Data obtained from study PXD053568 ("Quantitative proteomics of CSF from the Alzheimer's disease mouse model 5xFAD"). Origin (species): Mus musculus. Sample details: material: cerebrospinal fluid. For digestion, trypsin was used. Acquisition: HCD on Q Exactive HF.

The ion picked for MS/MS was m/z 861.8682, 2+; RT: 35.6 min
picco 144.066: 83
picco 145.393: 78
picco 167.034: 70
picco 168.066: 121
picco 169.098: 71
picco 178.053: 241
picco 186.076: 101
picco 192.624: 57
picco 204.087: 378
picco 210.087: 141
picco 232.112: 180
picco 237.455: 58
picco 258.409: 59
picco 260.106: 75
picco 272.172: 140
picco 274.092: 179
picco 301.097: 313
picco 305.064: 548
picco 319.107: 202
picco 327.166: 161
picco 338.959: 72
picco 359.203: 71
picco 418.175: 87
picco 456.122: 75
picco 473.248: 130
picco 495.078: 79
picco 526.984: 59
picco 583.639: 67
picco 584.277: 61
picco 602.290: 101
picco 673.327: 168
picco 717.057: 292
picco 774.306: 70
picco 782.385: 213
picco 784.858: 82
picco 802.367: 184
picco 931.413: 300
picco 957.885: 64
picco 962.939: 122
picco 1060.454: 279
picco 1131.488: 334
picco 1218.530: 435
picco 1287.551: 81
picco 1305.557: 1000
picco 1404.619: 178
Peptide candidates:
  GTC[+57.0215]VSSAEEEAENSPR	secure
PTMs: carbamidomethylation on C3
Molecular formula: C66H107N21O31S
Precursor error: +3.2 ppm
Intensity explained: 56%
Backbone bonds with an ion: 12 of 15
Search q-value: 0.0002
Source protein: Ephrin type-A receptor 7 (Epha7, Q61772)
Residues the ladder does not order: G1-C3, P15-R16
Explained peaks: 272.172 = y2, 359.203 = y3, 473.248 = y4, 602.290 = y5, 673.327 = y6, 802.367 = y7, 931.413 = y8, 1060.454 = y9, 1131.488 = y10, 1218.530 = y11, 1305.557 = y12, 1404.619 = y13, 319.107 = b3, 418.175 = b4, 584.277 = y5-H2O, 1287.551 = y12-H2O, 301.097 = b3-H2O, 774.306 = b8-H2O, 232.112 = int. C[+57.0215]V-CO, 260.106 = int. C[+57.0215]V